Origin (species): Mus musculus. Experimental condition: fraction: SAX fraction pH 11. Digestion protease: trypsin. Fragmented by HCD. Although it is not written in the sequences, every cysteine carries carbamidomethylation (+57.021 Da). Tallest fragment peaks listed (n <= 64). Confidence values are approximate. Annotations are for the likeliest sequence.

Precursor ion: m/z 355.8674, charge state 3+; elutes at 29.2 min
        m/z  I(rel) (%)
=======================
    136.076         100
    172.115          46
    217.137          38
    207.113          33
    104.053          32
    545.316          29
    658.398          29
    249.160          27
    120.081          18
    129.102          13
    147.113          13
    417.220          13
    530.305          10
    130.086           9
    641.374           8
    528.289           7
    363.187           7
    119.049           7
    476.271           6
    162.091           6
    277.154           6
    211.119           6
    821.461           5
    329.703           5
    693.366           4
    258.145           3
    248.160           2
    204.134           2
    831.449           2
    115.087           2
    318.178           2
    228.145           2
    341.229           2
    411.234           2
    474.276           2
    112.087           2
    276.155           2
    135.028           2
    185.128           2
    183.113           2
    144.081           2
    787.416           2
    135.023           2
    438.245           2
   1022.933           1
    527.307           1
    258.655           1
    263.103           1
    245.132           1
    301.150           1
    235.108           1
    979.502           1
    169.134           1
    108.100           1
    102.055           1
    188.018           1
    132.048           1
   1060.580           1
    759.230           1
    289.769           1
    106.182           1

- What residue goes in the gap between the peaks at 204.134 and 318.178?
  Spacing 114.044 -> asparagine (N), residue mass 114.043.

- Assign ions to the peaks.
  y1 = 147.113; y2 = 204.134; y3 = 318.178; y4 = 474.276; y5 = 545.316; y6 = 658.398; y6²⁺ = 329.703; y7 = 821.461; y7²⁺ = 411.234; b2 = 245.132; y1-H2O = 129.102; y1-NH3 = 130.086; y3-NH3 = 301.150; y5-NH3 = 528.289; y6-NH3 = 641.374; a2 = 217.137; internal LA = 185.128; internal AR = 228.145; internal IY-CO = 249.160; internal IY = 277.154; internal LAR = 341.229; immonium M = 104.053; immonium R-NH3 = 112.087; immonium Y = 136.076

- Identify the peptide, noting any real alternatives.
  MIYLARNGK
How sure: 0.99

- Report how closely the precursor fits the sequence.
  Calculated m/z: 355.8673; error: +0.3 ppm.

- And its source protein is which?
  Sulfotransferase 1B1 (Sult1b1, Q9QWG7), residues 126 to 134.